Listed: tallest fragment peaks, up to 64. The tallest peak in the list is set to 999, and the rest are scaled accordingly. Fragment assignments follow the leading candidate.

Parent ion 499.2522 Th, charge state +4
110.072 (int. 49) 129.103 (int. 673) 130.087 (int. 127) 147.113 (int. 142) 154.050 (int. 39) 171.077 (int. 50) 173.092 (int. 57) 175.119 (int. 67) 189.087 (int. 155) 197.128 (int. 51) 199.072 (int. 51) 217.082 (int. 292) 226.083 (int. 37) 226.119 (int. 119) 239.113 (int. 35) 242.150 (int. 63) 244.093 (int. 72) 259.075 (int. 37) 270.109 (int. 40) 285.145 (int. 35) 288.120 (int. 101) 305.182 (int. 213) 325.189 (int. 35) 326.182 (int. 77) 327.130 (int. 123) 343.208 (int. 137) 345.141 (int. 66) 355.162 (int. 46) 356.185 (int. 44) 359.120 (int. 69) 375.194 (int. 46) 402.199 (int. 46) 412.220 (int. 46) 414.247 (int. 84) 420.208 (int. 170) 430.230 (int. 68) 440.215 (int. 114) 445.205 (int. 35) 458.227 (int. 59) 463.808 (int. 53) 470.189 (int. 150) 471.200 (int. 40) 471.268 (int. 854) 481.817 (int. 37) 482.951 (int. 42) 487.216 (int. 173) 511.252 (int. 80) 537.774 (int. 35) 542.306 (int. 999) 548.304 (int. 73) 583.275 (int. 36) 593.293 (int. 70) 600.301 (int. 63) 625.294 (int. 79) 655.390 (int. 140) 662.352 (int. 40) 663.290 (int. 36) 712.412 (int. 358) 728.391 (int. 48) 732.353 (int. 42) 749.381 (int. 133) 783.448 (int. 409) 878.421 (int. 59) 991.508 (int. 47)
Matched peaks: y1 +K (147.11) | y3 +SA (305.18) | y4 +D (420.21) | y5 +K (548.30) | y6 +N (662.35) | y7 +S (749.38) | y7²⁺ (375.19) | y8 +E (878.42) | y9 +L (991.51) | b4 (487.22) | b5 +L (600.30) | b6 +K (728.39) | y1-H2O (129.10) | y1-NH3 (130.09) | y4-H2O (402.20) | y7-NH3 (732.35) | y11-NH3²⁺ (625.29) | b2-NH3 (226.12) | b3-NH3 (355.16) | b4-NH3 (470.19) | b5-NH3 (583.28) | b6-NH3²⁺ (356.19) | internal NED (359.12) | internal SNKD (445.21)
Candidates: {"KNEDLKQM(ox)LESNKDSAK": "almost certain"}
Formula: C81H140N24O32S; Calculated monoisotopic mass: 1992.9786 Da; Error: +0.5 ppm; Neutral mass: 1992.980 Da; Order not shown by the fragments: K1-D4, Q7-M8, S15-A16

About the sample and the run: Material from Homo sapiens was analysed. The digestion used trypsin. Ion dissociation was performed by HCD.